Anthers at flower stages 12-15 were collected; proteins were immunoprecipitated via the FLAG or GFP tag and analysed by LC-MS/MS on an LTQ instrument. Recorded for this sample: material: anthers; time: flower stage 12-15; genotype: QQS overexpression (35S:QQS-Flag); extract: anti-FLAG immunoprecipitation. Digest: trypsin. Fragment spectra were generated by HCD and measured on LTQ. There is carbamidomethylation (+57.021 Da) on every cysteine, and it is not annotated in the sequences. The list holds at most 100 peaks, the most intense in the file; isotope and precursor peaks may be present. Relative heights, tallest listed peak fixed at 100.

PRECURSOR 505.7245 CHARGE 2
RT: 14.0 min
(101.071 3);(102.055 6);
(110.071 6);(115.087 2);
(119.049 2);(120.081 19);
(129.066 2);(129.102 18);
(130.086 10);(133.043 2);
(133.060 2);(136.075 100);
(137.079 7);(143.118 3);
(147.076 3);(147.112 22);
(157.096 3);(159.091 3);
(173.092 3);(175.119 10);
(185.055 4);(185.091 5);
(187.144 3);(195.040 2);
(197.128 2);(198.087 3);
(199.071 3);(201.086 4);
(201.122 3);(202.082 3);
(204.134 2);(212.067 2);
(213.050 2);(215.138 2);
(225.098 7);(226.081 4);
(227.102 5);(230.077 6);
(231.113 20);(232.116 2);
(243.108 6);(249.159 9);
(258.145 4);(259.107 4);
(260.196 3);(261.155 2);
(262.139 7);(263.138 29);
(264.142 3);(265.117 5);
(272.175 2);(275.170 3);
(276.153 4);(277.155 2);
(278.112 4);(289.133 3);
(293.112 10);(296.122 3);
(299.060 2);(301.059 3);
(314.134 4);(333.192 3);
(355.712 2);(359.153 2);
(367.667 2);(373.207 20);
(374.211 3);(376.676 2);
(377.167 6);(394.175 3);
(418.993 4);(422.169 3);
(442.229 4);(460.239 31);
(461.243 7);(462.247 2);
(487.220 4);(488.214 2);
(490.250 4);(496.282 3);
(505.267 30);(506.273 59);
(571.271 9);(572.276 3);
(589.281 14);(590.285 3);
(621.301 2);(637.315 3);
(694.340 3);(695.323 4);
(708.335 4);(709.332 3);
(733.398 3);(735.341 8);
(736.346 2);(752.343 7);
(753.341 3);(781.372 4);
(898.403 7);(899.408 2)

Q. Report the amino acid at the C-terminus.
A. Residue: lysine (K).

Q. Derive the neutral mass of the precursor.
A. In daltons, 1009.434, from (m/z − 1.00728) × 2.

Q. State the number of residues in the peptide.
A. 9 amino acid residues.

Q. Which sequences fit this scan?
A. DNSGFIDDK
Probability correct: 99%

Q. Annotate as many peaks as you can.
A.
147.112 → y1+
262.139 → y2+
377.167 → y3+
490.250 → y4+
637.315 → y5+
694.340 → y6+
781.372 → y7+
230.077 → b2+
129.102 → y1-H2O+
130.086 → y1-NH3+
359.153 → y3-H2O+
212.067 → b2-H2O+
213.050 → b2-NH3+
202.082 → a2+
120.081 → Imm-F

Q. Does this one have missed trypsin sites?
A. There are none.

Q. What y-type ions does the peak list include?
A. y1, y2, y3, y4, y5, y6 and y7.

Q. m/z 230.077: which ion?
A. Identity of m/z 230.077: b2+ - the first 2 residues (DN), charge 1+.

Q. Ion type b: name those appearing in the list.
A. b2.